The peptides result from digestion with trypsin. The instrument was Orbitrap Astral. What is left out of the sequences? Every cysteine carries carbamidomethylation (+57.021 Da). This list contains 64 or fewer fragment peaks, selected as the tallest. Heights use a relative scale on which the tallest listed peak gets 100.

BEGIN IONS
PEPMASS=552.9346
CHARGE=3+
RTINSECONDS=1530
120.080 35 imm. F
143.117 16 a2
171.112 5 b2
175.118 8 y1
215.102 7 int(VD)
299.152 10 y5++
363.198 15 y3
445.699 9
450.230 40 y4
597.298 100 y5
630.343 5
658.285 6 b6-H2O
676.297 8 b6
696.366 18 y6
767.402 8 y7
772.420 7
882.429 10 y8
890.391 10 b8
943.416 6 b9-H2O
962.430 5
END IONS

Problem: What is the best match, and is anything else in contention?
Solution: GLTM(+15.99)EQVDAVFSSTR (almost certain)

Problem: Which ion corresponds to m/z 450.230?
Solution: Assignment for m/z 450.230: y4, i.e. the last 4 residues (SSTR), charge 1+.

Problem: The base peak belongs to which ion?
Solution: The ion y5 gives the peak at m/z 597.298; it corresponds to the last 5 residues (FSSTR), charge 1+.

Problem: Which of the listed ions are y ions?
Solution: y1, y3, y4, y5, y6, y7 and y8.